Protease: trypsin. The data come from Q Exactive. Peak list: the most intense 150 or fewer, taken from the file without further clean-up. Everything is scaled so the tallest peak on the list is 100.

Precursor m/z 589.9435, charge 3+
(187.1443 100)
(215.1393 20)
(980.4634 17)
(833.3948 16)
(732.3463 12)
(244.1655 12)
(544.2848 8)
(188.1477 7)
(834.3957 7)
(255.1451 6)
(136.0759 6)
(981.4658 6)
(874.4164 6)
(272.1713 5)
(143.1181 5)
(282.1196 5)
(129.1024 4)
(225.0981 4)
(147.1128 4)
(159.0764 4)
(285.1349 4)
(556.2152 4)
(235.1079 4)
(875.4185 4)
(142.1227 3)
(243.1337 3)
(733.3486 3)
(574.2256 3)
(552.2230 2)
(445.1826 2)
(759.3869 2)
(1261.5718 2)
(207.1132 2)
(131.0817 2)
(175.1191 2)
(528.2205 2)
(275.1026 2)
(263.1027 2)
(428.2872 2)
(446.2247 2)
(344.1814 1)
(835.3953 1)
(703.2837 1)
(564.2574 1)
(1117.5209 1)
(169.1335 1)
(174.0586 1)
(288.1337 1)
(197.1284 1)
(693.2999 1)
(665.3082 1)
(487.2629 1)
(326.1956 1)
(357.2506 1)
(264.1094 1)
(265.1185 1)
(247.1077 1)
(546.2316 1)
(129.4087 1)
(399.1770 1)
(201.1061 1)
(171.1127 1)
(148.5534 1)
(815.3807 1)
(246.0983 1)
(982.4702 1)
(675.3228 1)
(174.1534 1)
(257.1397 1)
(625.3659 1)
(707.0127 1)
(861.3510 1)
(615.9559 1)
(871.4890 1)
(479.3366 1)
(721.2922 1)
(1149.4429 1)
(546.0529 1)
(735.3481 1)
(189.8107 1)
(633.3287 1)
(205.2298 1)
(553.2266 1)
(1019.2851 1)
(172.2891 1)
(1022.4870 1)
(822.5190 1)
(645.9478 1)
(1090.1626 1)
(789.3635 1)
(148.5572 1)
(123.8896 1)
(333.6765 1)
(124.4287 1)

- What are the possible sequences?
  - TLEYGSHFTGMGSQPR	confident

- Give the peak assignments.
  - 131.0817: internal-TG-CO
- 136.0759: imm(Y)
- 159.0764: internal-TG
- 175.1191: y1+
- 187.1443: a2+
- 188.1477: a2+ 13C
- 197.1284: b2-H2O+
- 215.1393: b2+
- 225.0981: internal-SH
- 243.1337: internal-LE
- 255.1451: y2-NH3+
- 257.1397: internal-HF-CO
- 264.1094: internal-GSH-H2O
- 272.1713: y2+
- 282.1196: internal-GSH
- 285.1349: internal-HF
- 344.1814: b3+
- 445.1826: internal-YGSH
- 487.2629: y4+
- 544.2848: y5+
- 675.3228: y6+
- 732.3463: y7+
- 733.3486: y7+ 13C
- 815.3807: y8-H2O+
- 833.3948: y8+
- 834.3957: y8+ 13C
- 835.3953: y8+ 13C2
- 980.4634: y9+
- 981.4658: y9+ 13C
- 982.4702: y9+ 13C2
- 1117.5209: y10+
- 1261.5718: y12+

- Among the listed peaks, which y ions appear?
  y1, y2, y4, y5, y6, y7, y8, y9, y10 and y12.

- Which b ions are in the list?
  b2 and b3.